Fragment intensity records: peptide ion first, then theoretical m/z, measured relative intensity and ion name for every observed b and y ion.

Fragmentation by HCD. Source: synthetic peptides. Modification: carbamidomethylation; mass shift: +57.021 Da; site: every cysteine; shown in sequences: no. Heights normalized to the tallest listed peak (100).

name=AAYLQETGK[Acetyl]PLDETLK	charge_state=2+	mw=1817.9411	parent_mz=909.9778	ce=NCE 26
147.113/6 "y1"
260.197/2 "y2"
306.145/41 "b3"
361.245/3 "y3"
419.229/14 "b4"
490.287/9 "y4"
547.287/7 "b5"
605.314/10 "y5"
676.330/9 "b6"
700.867/6 "y12++"
757.409/9 "y13++"
777.378/6 "b7"
815.451/100 "y7"
838.941/6 "y14++"
985.556/11 "y8"
1004.505/20 "b9"
1042.578/42 "y9"
1143.626/46 "y10"
1272.668/43 "y11"
1400.727/25 "y12"
1513.811/8 "y13"

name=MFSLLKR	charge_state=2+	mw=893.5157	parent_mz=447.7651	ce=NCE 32
175.119/20 "y1"
265.195/1 "y4++"
279.116/9 "b2"
303.214/5 "y2"
308.711/8 "y5++"
366.148/5 "b3"
382.245/11 "y6++"
416.298/15 "y3"
529.382/15 "y4"
616.414/100 "y5"
763.482/45 "y6"

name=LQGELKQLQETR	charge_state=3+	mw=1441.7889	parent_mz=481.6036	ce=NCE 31
175.119/13 "y1"
242.150/30 "b2"
276.167/47 "y2"
299.171/2 "b3"
405.209/21 "y3"
428.214/3 "b4"
451.756/37 "y7++"
508.298/31 "y8++"
533.268/43 "y4"
572.820/3 "y9++"
601.330/100 "y10++"
646.352/67 "y5"
665.360/17 "y11++"
669.393/7 "b6"
774.410/90 "y6"
797.452/6 "b7"
902.505/36 "y7"
1015.589/9 "y8"

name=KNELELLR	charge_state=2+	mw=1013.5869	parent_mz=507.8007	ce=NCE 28
175.119/14 "y1"
243.145/2 "b2"
288.203/2 "y2"
372.188/3 "b3"
401.287/8 "y3"
530.330/17 "y4"
643.414/25 "y5"
772.456/40 "y6"
840.483/2 "b7"
886.499/100 "y7"

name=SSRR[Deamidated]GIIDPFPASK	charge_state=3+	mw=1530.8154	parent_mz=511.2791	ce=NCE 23
175.071/1 "b2"
201.621/1 "y4++"
234.145/2 "y2"
275.155/1 "y5++"
323.682/60 "y6++"
329.685/12 "b6++"
331.172/2 "b3"
381.195/23 "y7++"
386.227/10 "b7++"
402.235/35 "y4"
437.737/5 "y8++"
443.741/36 "b8++"
488.258/2 "b4"
492.267/3 "b9++"
545.279/6 "b5"
549.303/8 "y5"
565.801/2 "b10++"
646.356/100 "y6"
658.363/56 "b6"
679.383/1 "y12++"
761.383/51 "y7"
771.447/13 "b7"
874.467/17 "y8"
886.474/18 "b8"

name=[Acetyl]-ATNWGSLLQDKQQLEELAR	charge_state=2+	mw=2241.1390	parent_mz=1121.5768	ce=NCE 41
175.119/69 "y1"
215.103/39 "b2"
246.156/26 "y2"
329.146/73 "b3"
359.240/55 "y3"
488.283/63 "y4"
515.225/31 "b4"
557.814/3 "y9++"
572.246/13 "b5"
617.325/35 "y5"
659.278/3 "b6"
679.357/2 "y11++"
730.409/33 "y6"
735.899/3 "y12++"
792.441/2 "y13++"
858.468/33 "y7"
986.527/37 "y8"
1114.621/100 "y9"
1229.648/42 "y10"
1357.707/39 "y11"
1470.791/30 "y12"
1583.875/8 "y13"
1670.907/9 "y14"
1727.929/17 "y15"
1914.008/2 "y16"

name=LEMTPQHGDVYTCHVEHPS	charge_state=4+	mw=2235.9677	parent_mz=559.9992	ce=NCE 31
106.050/5 "y1"
203.103/100 "y2"
243.134/62 "b2"
340.162/8 "y3"
353.169/7 "y6++"
374.174/3 "b3"
433.185/5 "y7++"
469.204/6 "y4"
475.222/3 "b4"
483.709/6 "y8++"
513.221/6 "y13+++"
555.907/2 "y14+++"
565.240/4 "y9++"
568.273/10 "y5"
588.258/88 "y15+++"
614.774/8 "y10++"
621.941/25 "y16+++"
636.290/2 "b11++"
665.621/18 "y17+++"
672.288/2 "y11++"
700.799/16 "y12++"
705.331/11 "y6"
708.635/10 "y18+++"
766.829/8 "b13++"
769.328/35 "y13++"
833.357/4 "y14++"
865.362/8 "y7"
881.884/26 "y15++"
932.408/5 "y16++"
966.410/6 "y8"
1129.473/3 "y9"
1228.542/1 "y10"
1400.590/2 "y12"

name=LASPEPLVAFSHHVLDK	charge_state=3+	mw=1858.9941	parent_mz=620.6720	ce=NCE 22
147.113/2 "y1"
185.128/50 "b2"
262.140/1 "y2"
272.160/26 "b3"
375.224/1 "y3"
498.256/1 "b5"
527.277/1 "y9++"
611.351/2 "y5"
681.880/31 "y12++"
746.401/7 "y13++"
794.928/76 "y14++"
835.442/1 "y7"
838.444/100 "y15++"
873.962/23 "y16++"
982.510/1 "y8"
1053.548/2 "y9"

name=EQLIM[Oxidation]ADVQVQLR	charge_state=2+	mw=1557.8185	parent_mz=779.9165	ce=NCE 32
175.119/19 "y1"
258.108/90 "b2"
288.203/15 "y2"
371.193/55 "b3"
416.262/29 "y3"
484.277/7 "b4"
515.330/22 "y4"
538.282/9 "y9++"
594.824/7 "y10++"
631.312/3 "b5"
643.389/38 "y5"
651.366/2 "y11++"
702.349/2 "b6"
742.457/51 "y6"
817.376/1 "b7"
857.484/55 "y7"
928.521/100 "y8"
1075.556/93 "y9"
1188.641/33 "y10"
1301.725/15 "y11"

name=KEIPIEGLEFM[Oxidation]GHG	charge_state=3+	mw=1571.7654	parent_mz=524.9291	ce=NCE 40
213.098/78 "y2"
258.145/19 "b2"
270.120/67 "y3"
282.615/8 "y5++"
355.708/4 "b6++"
371.229/100 "b3"
417.155/35 "y4"
468.282/72 "b4"
564.224/52 "y5"
581.366/64 "b5"
693.266/31 "y6"
710.408/5 "b6"
767.430/38 "b7"
806.350/3 "y7"
863.372/11 "y8"
880.514/5 "b8"
992.414/3 "y9"

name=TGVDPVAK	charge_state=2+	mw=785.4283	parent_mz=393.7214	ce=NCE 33
147.113/25 "y1"
159.076/28 "b2"
207.639/2 "y4++"
218.150/40 "y2"
258.145/5 "b3"
317.218/7 "y3"
373.172/4 "b4"
414.271/100 "y4"
470.225/1 "b5"
529.298/28 "y5"
628.366/13 "y6"
685.388/31 "y7"

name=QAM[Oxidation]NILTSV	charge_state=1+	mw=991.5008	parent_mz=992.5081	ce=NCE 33
200.103/29 "b2"
205.118/6 "y2"
306.166/6 "y3"
347.138/77 "b3"
461.181/100 "b4"
574.265/74 "b5"
687.349/23 "b6"
788.397/6 "b7"
793.412/6 "y7"
875.429/6 "b8"